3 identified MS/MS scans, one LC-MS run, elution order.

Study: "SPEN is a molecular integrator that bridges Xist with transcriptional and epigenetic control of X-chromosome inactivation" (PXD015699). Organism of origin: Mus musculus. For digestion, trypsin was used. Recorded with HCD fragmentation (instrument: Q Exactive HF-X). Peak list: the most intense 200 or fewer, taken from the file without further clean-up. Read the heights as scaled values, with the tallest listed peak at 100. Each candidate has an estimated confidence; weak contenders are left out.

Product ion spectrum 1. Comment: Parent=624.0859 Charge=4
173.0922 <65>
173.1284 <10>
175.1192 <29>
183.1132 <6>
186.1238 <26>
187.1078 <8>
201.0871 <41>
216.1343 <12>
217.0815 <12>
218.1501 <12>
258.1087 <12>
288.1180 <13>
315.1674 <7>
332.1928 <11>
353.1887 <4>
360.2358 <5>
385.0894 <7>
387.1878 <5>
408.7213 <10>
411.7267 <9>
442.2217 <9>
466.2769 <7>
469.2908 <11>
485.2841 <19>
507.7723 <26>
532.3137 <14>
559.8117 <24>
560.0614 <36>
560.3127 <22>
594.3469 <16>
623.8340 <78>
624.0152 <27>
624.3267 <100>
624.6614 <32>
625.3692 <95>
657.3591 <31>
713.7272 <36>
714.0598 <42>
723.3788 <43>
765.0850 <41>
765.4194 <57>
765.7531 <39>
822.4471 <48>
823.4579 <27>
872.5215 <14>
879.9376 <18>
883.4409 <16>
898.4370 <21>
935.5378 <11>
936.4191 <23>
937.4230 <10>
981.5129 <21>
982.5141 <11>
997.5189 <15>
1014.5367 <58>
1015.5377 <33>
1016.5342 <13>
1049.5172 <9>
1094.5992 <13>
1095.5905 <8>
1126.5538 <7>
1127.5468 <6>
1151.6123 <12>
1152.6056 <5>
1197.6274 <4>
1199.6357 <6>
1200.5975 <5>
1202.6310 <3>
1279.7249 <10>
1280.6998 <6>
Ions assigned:
y2: 218.1501
y3: 332.1928
y4++: 216.1343
y5: 532.3137
y7++: 408.7213
y9: 1014.5367
y9++: 507.7723
y20+++: 713.7272
y21++++: 559.8117
y22+++: 765.0850
b2: 201.0871
b3: 258.1087
b19++: 981.5129
y3-NH3: 315.1674
y9-NH3: 997.5189
y23-H2O++: 1202.6310
a2: 173.0922
GK internal: 186.1238
TGVE internal: 387.1878
LNRT internal: 485.2841
y21++++ 13C: 560.0614
y21++++ 13C2: 560.3127
y20+++ 13C: 714.0598
y22+++ 13C: 765.4194
y22+++ 13C2: 765.7531
y9 13C: 1015.5377
y9 13C2: 1016.5342
Rank 1: AEGPGLNRTGVELGKPTHFTVNAK, probability 0.90
Monoisotopic mass: 2492.3136 Da | Matched intensity: 45% | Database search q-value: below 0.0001 | Neutral mass: 2492.314 Da
Apparently also in the isolation window: ISKESEDFIVEQYKR, 3+, precursor 624.32. Ions: y1 175.1192, y3 466.2769, y5 723.3788, y6 822.4471, b9 1049.5172, y9 1197.6274

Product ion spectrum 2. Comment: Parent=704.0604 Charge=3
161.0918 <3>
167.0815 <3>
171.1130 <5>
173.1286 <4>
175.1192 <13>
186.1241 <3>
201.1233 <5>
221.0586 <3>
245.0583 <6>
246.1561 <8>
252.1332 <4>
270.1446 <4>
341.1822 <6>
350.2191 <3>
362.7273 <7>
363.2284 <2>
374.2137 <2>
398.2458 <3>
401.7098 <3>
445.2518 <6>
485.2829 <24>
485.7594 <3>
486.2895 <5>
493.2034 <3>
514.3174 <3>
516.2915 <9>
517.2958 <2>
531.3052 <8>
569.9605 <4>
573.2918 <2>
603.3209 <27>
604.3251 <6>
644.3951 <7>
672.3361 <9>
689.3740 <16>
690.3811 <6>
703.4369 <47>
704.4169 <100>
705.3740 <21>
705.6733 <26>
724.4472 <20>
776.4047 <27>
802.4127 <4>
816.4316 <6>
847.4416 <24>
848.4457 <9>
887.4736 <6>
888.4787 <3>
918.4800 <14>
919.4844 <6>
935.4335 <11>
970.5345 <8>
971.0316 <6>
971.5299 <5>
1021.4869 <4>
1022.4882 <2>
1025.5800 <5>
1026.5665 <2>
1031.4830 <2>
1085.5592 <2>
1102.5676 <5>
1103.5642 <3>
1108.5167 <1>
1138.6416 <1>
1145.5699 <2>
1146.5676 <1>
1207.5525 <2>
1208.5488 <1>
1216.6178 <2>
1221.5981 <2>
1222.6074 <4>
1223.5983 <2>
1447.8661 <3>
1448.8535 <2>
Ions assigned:
y1: 175.1192
y6: 724.4472
y6++: 362.7273
y7++: 398.2458
y9: 1025.5800
y13: 1447.8661
y17++: 970.5345
b2: 171.1130
b16-NH3++: 847.4416
PEEH internal: 493.2034
y6++ 13C: 363.2284
y17++ 13C: 971.0316
y17++ 13C2: 971.5299
Rank 1: VAPEEHPVLLTEAPLNPKR, probability 0.90
Monoisotopic mass: 2109.1582 Da | Matched intensity: 17% | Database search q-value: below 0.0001 | Neutral mass: 2109.159 Da

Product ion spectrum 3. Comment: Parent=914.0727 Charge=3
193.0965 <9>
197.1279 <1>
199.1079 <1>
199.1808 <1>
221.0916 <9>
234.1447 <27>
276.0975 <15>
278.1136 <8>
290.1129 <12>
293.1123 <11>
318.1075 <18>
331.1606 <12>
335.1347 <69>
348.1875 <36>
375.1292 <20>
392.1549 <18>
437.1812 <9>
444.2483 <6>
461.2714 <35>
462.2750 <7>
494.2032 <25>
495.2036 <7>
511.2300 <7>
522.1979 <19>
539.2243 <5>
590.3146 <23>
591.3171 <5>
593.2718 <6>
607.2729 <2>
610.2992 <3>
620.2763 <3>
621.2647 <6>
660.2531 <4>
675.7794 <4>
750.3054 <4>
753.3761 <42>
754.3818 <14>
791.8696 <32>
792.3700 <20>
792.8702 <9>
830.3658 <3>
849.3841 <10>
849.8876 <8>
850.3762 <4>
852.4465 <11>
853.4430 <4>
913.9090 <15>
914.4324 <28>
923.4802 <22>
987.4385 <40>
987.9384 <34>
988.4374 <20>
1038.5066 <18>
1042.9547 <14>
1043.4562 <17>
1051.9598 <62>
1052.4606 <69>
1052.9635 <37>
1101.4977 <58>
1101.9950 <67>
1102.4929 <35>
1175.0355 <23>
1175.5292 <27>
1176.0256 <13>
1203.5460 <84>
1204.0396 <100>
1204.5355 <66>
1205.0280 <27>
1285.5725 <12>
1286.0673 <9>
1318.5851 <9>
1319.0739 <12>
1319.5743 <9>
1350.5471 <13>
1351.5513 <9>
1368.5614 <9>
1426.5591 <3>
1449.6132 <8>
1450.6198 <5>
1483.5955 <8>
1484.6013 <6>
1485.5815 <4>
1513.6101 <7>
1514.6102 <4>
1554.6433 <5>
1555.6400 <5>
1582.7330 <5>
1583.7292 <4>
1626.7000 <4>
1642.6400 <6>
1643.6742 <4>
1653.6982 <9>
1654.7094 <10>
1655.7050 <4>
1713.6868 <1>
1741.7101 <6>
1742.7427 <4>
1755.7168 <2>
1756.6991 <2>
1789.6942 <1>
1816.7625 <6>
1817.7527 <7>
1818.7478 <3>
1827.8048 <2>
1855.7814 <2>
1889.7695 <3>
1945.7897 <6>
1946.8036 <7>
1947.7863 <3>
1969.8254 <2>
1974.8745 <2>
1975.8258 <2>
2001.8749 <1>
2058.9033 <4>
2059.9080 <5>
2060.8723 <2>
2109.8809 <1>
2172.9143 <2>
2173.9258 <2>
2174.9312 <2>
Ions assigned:
y2: 234.1447
y3: 348.1875
y4: 461.2714
y5: 590.3146
y6: 753.3761
y7: 852.4465
y8: 923.4802
y9: 1038.5066
y14: 1582.7330
y14++: 791.8696
y15++: 849.3841
y17++: 987.4385
y18++: 1051.9598
y19++: 1101.4977
y20++: 1175.0355
y21++: 1203.5460
b3: 335.1347
b4: 392.1549
b5: 539.2243
y3-NH3: 331.1606
y4-NH3: 444.2483
y18-H2O++: 1042.9547
b3-NH3: 318.1075
b4-NH3: 375.1292
b5-NH3: 522.1979
b6-H2O: 620.2763
b6-NH3: 621.2647
b7-NH3: 750.3054
b18-H2O: 1969.8254
a5: 511.2300
GY-CO internal: 193.0965
GY internal: 221.0916
GYG internal: 278.1136
YE internal: 293.1123
y4 13C: 462.2750
y5 13C: 591.3171
y6 13C: 754.3818
y14++ 13C: 792.3700
y14++ 13C2: 792.8702
y15++ 13C: 849.8876
y7 13C: 853.4430
y17++ 13C: 987.9384
y17++ 13C2: 988.4374
y18-H2O++ 13C: 1043.4562
y18++ 13C: 1052.4606
y18++ 13C2: 1052.9635
y19++ 13C: 1101.9950
y19++ 13C2: 1102.4929
y20++ 13C: 1175.5292
y20++ 13C2: 1176.0256
y21++ 13C: 1204.0396
y21++ 13C2: 1204.5355
y21++ 13C3: 1205.0280
y14 13C: 1583.7292
Rank 1: NGYGFVEFEDSRDADDAVYELNSK, probability 0.99
Monoisotopic mass: 2739.1936 Da | Matched intensity: 78% | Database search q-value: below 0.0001 | Neutral mass: 2739.196 Da